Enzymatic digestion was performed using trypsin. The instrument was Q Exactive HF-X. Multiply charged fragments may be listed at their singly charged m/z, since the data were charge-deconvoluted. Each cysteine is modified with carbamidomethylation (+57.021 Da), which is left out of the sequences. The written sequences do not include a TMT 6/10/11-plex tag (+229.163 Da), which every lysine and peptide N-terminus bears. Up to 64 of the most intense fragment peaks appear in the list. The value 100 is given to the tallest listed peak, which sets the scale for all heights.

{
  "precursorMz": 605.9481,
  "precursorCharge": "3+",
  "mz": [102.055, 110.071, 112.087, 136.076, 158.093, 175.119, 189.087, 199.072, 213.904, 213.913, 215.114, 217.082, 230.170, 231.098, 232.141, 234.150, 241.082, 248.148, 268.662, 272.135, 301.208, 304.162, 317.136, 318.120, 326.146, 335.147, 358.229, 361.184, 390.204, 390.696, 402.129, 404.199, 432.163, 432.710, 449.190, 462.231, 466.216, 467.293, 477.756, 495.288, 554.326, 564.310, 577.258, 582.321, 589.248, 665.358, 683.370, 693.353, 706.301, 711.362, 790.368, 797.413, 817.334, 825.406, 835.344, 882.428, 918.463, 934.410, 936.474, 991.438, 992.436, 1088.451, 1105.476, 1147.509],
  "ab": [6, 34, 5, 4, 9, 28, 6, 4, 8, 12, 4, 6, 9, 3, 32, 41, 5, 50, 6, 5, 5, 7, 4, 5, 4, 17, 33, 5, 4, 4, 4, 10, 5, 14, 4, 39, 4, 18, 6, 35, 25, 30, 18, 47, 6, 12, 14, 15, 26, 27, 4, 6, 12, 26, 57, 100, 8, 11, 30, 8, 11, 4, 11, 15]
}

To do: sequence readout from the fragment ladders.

Given a precursor m/z of 605.9481 and a charge of 3+, the neutral mass equals 1814.822 Da.

y series, reading in from the C-terminus, initial value water plus a proton (19.018):
y1 175.119: +156.101 = R
y2 232.141: +57.022 = G
y3 361.184: +129.043 = E
y4 462.231: +101.047 = T
y5 577.258: +115.027 = D
y6 706.301: +129.043 = E
y7 835.344: +129.043 = E
y8 934.410: +99.066 = V
y9 991.438: +57.028 = G
y10 1105.476: +114.038 = N
Delta (MH+ - last y): 710.35 = a gap (residues unknown)

b ions: N-terminus first, starting mass one proton (1.007):
b1 301.208: +300.201 = A with the terminal +229.16
b2 358.229: +57.021 = G
b3 495.288: +137.059 = H
b4 582.321: +87.033 = S
b5 711.362: +129.041 = E
b6 825.406: +114.044 = N
b7 882.428: +57.022 = G

The matched peptide reads AGHSENGVEEDTEGR and has a calculated mass of 1814.823 Da.

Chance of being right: 0.99
Fragment matches: y1 = 175.119; y2 = 232.141; y3 = 361.184; y4 = 462.231; y5 = 577.258; y6 = 706.301; y7 = 835.344; y8 = 934.410; y9 = 991.438; y10 = 1105.476; b1 = 301.208; b2 = 358.229; b3 = 495.288; b3^2+ = 248.148; b4 = 582.321; b5 = 711.362; b6 = 825.406; b7 = 882.428; y1-17 = 158.093; y2-17 = 215.114; y7-18 = 817.334; y10-17 = 1088.451; b4-18 = 564.310; b5-18 = 693.353; b6-18^2+ = 404.199; b7-18^2+ = 432.710; a3 = 467.293; a4 = 554.326; a5 = 683.370; a6 = 797.413; internal SE-28 = 189.087; internal SE-18 = 199.072; internal SE = 217.082; internal TE = 231.098; imm(E) = 102.055; imm(H) = 110.071; imm(R-17) = 112.087; cleaved tag = 230.170